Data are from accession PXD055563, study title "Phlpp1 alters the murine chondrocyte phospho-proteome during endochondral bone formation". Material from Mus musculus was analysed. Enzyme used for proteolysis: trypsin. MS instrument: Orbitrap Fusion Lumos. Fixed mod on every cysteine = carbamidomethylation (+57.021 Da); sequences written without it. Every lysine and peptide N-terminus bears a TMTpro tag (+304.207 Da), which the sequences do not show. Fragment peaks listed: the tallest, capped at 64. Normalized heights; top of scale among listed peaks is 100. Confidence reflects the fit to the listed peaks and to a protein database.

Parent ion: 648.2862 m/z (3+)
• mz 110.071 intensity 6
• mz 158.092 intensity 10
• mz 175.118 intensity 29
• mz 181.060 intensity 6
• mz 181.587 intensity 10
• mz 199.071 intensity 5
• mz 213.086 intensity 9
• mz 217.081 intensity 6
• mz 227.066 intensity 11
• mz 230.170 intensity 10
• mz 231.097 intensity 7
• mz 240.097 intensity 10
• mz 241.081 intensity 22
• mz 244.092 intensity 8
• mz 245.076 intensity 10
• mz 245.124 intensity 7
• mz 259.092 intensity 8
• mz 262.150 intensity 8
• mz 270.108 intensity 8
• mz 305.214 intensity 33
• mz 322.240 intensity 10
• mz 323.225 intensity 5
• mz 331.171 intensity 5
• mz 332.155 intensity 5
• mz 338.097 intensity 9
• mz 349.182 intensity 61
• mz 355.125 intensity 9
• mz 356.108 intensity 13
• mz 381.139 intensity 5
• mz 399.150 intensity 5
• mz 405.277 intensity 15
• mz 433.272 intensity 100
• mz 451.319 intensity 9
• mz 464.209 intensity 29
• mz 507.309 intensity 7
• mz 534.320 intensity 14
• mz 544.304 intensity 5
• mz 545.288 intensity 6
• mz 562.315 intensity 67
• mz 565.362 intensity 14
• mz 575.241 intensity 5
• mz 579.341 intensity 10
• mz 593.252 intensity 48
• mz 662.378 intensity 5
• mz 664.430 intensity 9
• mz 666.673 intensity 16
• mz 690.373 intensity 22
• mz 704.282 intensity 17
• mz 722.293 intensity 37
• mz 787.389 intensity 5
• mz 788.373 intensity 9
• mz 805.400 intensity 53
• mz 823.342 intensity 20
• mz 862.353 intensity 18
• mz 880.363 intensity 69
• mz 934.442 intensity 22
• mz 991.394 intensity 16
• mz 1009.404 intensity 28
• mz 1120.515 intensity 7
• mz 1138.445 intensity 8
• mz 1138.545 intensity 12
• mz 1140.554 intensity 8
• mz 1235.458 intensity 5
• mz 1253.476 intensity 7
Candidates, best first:
  QEQDEEGTEEDSSR, 99%
Molecular formula: C69[13C]7H120N20[15N]2O37 | Calculated mass: 1941.8360 Da | Matched intensity: 82% | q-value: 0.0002 | Source protein: Partitioning defective 3 homolog (Pard3, Q99NH2) | Position in protein: 236-249 | Species: Mus musculus | Order taken from the database: none
Interpreted peaks:
| m/z | ion |
|---|---|
| 175.118 | y1+ |
| 262.150 | y2+ |
| 349.182 | y3+ |
| 464.209 | y4+ |
| 593.252 | y5+ |
| 722.293 | y6+ |
| 823.342 | y7+ |
| 880.363 | y8+ |
| 1009.404 | y9+ |
| 1138.445 | y10+ |
| 1253.476 | y11+ |
| 433.272 | b1+ |
| 562.315 | b2+ |
| 690.373 | b3+ |
| 805.400 | b4+ |
| 934.442 | b5+ |
| 1120.515 | b7+ |
| 158.092 | y1-NH3+ |
| 245.124 | y2-NH3+ |
| 331.171 | y3-H2O+ |
| 332.155 | y3-NH3+ |
| 575.241 | y5-H2O+ |
| 704.282 | y6-H2O+ |
| 862.353 | y8-H2O+ |
| 991.394 | y9-H2O+ |
| 1235.458 | y11-H2O+ |
| 544.304 | b2-H2O+ |
| 545.288 | b2-NH3+ |
| 787.389 | b4-H2O+ |
| 788.373 | b4-NH3+ |
| 405.277 | a1+ |
| 534.320 | a2+ |
| 662.378 | a3+ |
| 213.086 | TE-H2O internal |
| 217.081 | DE-CO internal |
| 227.066 | DE-H2O internal |
| 231.097 | TE internal |
| 241.081 | EE-H2O internal |
| 244.092 | QD internal |
| 245.076 | DE internal |
| 259.092 | EE internal |
| 305.214 | intact tag |